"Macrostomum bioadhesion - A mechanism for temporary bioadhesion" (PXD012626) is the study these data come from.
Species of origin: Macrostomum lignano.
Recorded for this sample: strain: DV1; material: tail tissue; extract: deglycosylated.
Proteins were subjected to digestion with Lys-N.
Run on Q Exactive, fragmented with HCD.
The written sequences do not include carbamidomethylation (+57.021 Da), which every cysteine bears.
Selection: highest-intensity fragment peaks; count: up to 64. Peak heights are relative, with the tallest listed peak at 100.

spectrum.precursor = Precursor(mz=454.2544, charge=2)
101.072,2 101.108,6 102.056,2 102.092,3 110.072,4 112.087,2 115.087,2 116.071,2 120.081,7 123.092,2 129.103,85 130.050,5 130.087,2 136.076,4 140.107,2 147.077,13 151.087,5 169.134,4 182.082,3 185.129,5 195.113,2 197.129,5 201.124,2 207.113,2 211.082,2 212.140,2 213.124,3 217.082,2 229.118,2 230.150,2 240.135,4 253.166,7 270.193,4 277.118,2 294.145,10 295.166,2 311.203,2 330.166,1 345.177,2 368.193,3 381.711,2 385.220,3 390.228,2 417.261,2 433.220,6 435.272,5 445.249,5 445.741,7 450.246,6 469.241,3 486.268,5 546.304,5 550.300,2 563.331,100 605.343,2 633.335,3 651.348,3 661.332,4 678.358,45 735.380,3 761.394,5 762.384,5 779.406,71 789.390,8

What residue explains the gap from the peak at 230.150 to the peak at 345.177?
Delta = 115.027; match: aspartate (D) (residue mass 115.027).

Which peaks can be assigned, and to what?
  563.331 y4
  779.406 y6
  678.358 y5
  147.077 y1
  294.145 y2
  120.081 immonium F
  445.741 p-NH3 2+
  450.246 y3
  101.108 a1
  433.220 y3-NH3
  486.268 internal-TDLR
  130.050 y1-NH3
  761.394 y6-H2O
  546.304 y4-NH3
  445.249 p-H2O 2+
  762.384 y6-NH3
  270.193 internal-LR
  661.332 y5-NH3
  213.124 b2-NH3
  385.220 internal-DLR
  230.150 b2
  217.082 internal-TD
  212.140 b2-H2O
  345.177 b3
  101.072 immonium Q
  277.118 y2-NH3
  417.261 internal-LRF
  201.124 internal-DL-CO
  229.118 internal-DL
  112.087 immonium R-NH3
  330.166 internal-TDL

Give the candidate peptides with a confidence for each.
KTDLRFQ
Estimated probability: 99%

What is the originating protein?
Histone H3 (BOX15_Mlig007297g1, A0A267ER72), residues 94 to 100; the same sequence is also encoded elsewhere (other genes: 3).

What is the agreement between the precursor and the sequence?
The error is +2.1 ppm, given a calculated m/z of 454.2534.